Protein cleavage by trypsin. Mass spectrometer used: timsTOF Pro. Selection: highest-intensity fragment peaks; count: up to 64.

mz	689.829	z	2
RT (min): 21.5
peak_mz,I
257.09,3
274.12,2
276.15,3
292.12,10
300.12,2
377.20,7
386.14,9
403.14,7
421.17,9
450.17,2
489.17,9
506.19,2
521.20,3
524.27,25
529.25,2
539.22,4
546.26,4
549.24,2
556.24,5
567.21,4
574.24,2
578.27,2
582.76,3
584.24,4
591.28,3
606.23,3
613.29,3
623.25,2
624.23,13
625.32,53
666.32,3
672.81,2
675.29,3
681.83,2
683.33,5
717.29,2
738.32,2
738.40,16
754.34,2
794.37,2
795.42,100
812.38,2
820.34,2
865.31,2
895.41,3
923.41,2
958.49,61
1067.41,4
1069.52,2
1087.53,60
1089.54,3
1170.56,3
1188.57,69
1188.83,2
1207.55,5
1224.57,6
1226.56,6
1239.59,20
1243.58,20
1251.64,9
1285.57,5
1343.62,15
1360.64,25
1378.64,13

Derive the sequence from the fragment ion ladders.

The precursor m/z of 689.829 at charge 2+ translates to a neutral mass of 1377.643 Da.

y ladder, starting at 19.018 for water plus a proton, read from the C-terminus:
y2 276.15: +257.13 = a gap (could be A + W, or E + K, or R + T, in either order)
y3 377.20: +101.05 = T
y4 524.27: +147.07 = F
y5 625.32: +101.05 = T
y6 738.40: +113.08 = L/I
y7 795.42: +57.02 = G
y8 958.49: +163.07 = Y
y9 1087.53: +129.04 = E
y10 1188.57: +101.04 = T
Subtract the last y ion from the whole peptide (MH+): 190.08 = W(+3.99)

Beginning at a proton (1.007), read the b ions from the N-terminus:
b2 292.12: +291.11 = a gap (could be Q + Y, in either order)
b3 421.17: +129.05 = E
b4 584.24: +163.07 = Y
b6 754.34: +170.10 = a gap (could be A + V, or G + L/I, in either order)

The steps fix W[+3.9949]TEYGLTFT{257.13}, where a mass stands for residues that they leave open. Each L may be isoleucine.

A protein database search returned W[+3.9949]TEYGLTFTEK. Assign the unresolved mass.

The gap of 257.13 is EK, calculated 257.138.
The peptide's calculated mass is 1377.645 Da.

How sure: 90%
Fragment matches: 274.12: b_2-H2O+; 276.15: y_2+; 292.12: b_2+; 377.20: y_3+; 421.17: b_3+; 524.27: y_4+; 556.24: a_4+; 584.24: b_4+; 623.25: b_5-H2O+; 625.32: y_5+; 738.40: y_6+; 754.34: b_6+; 795.42: y_7+; 958.49: y_8+; 1069.52: y_9-H2O+; 1087.53: y_9+; 1170.56: y_10-H2O+; 1188.57: y_10+; 1378.64: precursor+